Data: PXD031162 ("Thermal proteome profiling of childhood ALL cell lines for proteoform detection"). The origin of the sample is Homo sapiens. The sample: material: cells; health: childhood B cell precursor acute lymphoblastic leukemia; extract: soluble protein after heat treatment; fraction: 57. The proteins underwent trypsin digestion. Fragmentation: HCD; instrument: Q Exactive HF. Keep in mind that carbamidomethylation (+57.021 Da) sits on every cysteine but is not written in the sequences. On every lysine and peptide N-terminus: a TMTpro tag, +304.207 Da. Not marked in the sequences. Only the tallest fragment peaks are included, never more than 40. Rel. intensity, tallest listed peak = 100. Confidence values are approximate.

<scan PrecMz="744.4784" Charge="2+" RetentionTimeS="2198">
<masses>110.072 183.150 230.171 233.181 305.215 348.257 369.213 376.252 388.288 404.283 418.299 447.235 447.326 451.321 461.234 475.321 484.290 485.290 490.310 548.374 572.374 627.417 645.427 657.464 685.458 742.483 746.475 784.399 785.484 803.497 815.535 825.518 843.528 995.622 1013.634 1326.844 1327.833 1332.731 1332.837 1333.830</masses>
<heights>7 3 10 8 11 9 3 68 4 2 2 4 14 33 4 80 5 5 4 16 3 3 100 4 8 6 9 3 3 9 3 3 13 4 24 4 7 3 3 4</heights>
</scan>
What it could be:
- AVPIGTPPK (confidence 99%)
Calculated monoisotopic mass: 1486.9368 Da
Bonds covered: 8 of 8
Organism: Homo sapiens
Observed mass: 1486.942 Da
Residues the ladder does not order: none
Peaks accounted for:
- 305.215: intact tag
- 348.257: a1
- 369.213: internal PIGT
- 376.252: b1
- 447.326: a2
- 451.321: y1
- 475.321: b2
- 548.374: y2
- 572.374: b3
- 627.417: y3-H2O
- 645.427: y3
- 657.464: a4
- 685.458: b4
- 742.483: b5
- 746.475: y4
- 785.484: y5-H2O
- 803.497: y5
- 815.535: a6
- 825.518: b6-H2O
- 843.528: b6
- 995.622: y7-H2O
- 1013.634: y7